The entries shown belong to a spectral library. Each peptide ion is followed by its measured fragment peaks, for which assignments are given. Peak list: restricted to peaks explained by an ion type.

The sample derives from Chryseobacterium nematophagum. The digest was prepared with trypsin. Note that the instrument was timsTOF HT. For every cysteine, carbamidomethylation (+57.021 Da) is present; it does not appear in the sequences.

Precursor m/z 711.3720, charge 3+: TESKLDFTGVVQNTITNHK
1) 2132.101 999 parent
2) 1078.543 400 b10
3) 827.436 382 y7
4) 979.477 382 b9
5) 955.497 344 y8
6) 1054.566 260 y9
7) 938.471 250 y8-NH3
8) 713.396 203 y6
9) 612.347 138 y5
10) 1177.613 130 b11
11) 499.262 129 y4
12) 961.462 126 b9-H2O
13) 1050.548 109 a10
14) 1037.537 92 y9-NH3
15) 1902.006 76 y17
16) 1210.652 73 y11
17) 674.341 68 b6
18) 559.309 66 b5
19) 1883.998 61 y17-H2O
20) 821.406 61 b7
21) 1060.534 53 b10-H2O
22) 1814.997 48 y16
23) 1573.796 45 y14
24) 1458.773 44 y13
25) 414.226 42 y7++
26) 1520.761 40 b14
27) 810.407 39 y7-NH3
28) 398.216 37 y3
29) 904.442 37 b8-H2O
30) 1305.666 33 b12
31) 1502.746 32 b14-H2O
32) 1419.712 32 b13
33) 469.251 30 y8-H2O++
34) 843.950 29 y15++
35) 2031.061 27 y18
36) 1136.605 26 y10-NH3
Confidence in the match: near certain, 99%

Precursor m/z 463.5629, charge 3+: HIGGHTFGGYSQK
1) 786.376 999 y7
2) 502.253 969 b5
3) 639.309 915 y6
4) 864.412 769 b9
5) 603.301 540 b6
6) 585.292 455 b6-H2O
7) 474.257 450 a5
8) 1138.521 432 y11
9) 582.292 418 y5
10) 362.203 388 y3
11) 732.359 335 b7-H2O
12) 251.150 324 b2
13) 769.348 277 y7-NH3
14) 613.273 276 b12-NH3++
15) 807.384 260 b8
16) 869.423 256 y8-H2O
17) 365.196 225 b4
18) 375.688 225 b7++
19) 1096.507 220 b11-H2O
20) 251.628 172 b5++
Confidence in the match: near certain, 99%

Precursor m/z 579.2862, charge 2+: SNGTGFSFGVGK
1) 798.415 999 y8
2) 956.487 599 y10
3) 741.392 419 y7
4) 594.327 394 y6
5) 899.462 263 y9
6) 507.295 178 y5
7) 360.226 145 y4
8) 938.478 115 y10-H2O
9) 633.267 58 b7-H2O
10) 1052.510 46 y11-H2O
11) 441.228 34 y9-H2O++
Confidence in the match: near certain, 99%